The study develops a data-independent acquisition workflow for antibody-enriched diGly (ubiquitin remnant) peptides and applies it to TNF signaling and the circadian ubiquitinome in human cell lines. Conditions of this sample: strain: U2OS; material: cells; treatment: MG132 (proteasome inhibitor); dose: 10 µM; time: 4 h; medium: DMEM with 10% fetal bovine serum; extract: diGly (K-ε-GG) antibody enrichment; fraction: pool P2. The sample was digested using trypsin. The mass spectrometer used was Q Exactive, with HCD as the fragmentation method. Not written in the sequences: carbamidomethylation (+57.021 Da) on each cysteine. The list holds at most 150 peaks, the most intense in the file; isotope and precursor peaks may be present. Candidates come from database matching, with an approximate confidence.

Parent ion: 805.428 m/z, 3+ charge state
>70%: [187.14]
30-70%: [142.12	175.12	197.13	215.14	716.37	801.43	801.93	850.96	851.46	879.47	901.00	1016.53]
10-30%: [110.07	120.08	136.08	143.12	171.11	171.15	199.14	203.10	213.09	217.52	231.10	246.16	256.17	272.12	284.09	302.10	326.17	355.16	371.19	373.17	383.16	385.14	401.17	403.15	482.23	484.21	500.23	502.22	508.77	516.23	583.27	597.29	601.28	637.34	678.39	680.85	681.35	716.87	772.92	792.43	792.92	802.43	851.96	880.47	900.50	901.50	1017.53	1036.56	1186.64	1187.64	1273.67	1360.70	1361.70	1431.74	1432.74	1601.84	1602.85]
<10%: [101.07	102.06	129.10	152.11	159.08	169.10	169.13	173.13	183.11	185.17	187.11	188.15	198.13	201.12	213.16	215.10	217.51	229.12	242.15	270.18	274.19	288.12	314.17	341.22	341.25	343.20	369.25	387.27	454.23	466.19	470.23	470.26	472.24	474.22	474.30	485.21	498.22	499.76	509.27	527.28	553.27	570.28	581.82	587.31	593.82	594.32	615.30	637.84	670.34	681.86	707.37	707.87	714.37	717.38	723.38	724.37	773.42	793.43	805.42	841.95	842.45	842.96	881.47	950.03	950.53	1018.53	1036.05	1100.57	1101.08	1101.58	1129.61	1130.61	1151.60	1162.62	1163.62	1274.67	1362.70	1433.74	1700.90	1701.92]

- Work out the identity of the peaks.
  * 175.12 = y1
* 274.19 = y2
* 387.27 = y3
* 474.30 = y4
* 678.39 = y6
* 792.43 = y7
* 879.47 = y8
* 1016.53 = y9
* 508.77 = y9++
* 1129.61 = y10
* 1186.64 = y11
* 593.82 = y11++
* 1273.67 = y12
* 637.34 = y12++
* 1360.70 = y13
* 680.85 = y13++
* 1431.74 = y14
* 716.37 = y14++
* 772.92 = y15++
* 1601.84 = y16
* 801.43 = y16++
* 1700.90 = y17
* 850.96 = y17++
* 900.50 = y18++
* 950.03 = y19++
* 1036.05 = y21++
* 1100.57 = y22++
* 215.14 = b2
* 516.23 = b5
* 615.30 = b6
* 714.37 = b7
* 499.76 = y9-H2O++
* 707.37 = y14-H2O++
* 792.92 = y16-NH3++
* 841.95 = y17-H2O++
* 197.13 = b2-H2O
* 326.17 = b3-H2O
* 498.22 = b5-H2O
* 597.29 = b6-H2O
* 187.14 = a2
* 587.31 = a6
* 143.12 = internal GI-CO
* 159.08 = internal AS
* 171.11 = internal GI
* 171.15 = internal VV-CO
* 173.13 = internal SL-CO
* 183.11 = internal SL-H2O
* 185.17 = internal LV-CO
* 187.11 = internal DV-CO
* 199.14 = internal VV
* 201.12 = internal SL
* 203.10 = internal TE-CO
* 213.09 = internal TE-H2O
* 213.16 = internal LV
* 215.10 = internal DV
* 231.10 = internal TE
* 242.15 = internal GIA
* 256.17 = internal VVG
* 270.18 = internal VGI
* 272.12 = internal GDV
* 284.09 = internal EGD-H2O
* 288.12 = internal TEG
* 302.10 = internal EGD
* 314.17 = internal DVV
* 341.22 = internal VGIA
* 369.25 = internal VVGI
* 371.19 = internal GDVV
* 401.17 = internal EGDV
* 403.15 = internal TEGD
* 102.06 = immonium E
* 110.07 = immonium H
* 120.08 = immonium F
* 188.15 = a2 isotope
* 198.13 = b2-H2O isotope
* 509.27 = y9++ isotope
* 594.32 = y11++ isotope
* 637.84 = y12++ isotope
* 681.35 = y13++ isotope
* 681.86 = y13++ 2nd isotope
* 707.87 = y14-H2O++ isotope
* 716.87 = y14++ isotope
* 717.38 = y14++ 2nd isotope
* 773.42 = y15++ isotope
* 793.43 = y7 isotope
* 801.93 = y16++ isotope
* 802.43 = y16++ 2nd isotope
* 842.45 = y17-H2O++ isotope
* 842.96 = y17-H2O++ 2nd isotope
* 851.46 = y17++ isotope
* 851.96 = y17++ 2nd isotope
* 880.47 = y8 isotope
* 881.47 = y8 2nd isotope
* 901.00 = y18++ isotope
* 901.50 = y18++ 2nd isotope
* 950.53 = y19++ isotope
* 1017.53 = y9 isotope
* 1018.53 = y9 2nd isotope
* 1036.56 = y21++ isotope
* 1101.08 = y22++ isotope
* 1101.58 = y22++ 2nd isotope
* 1130.61 = y10 isotope
* 1187.64 = y11 isotope
* 1274.67 = y12 isotope
* 1361.70 = y13 isotope
* 1362.70 = y13 2nd isotope
* 1432.74 = y14 isotope
* 1433.74 = y14 2nd isotope
* 1602.85 = y16 isotope
* 1701.92 = y17 isotope

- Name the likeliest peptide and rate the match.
  - ITEGDVVVGIASSGLHSNGFSLVR	99%

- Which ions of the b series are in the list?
  b2, b5, b6 and b7.

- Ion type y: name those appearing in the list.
  y1, y2, y3, y4, y6, y7, y8, y9, y10, y11, y12, y13, y14, y15, y16, y17, y18, y19, y21 and y22.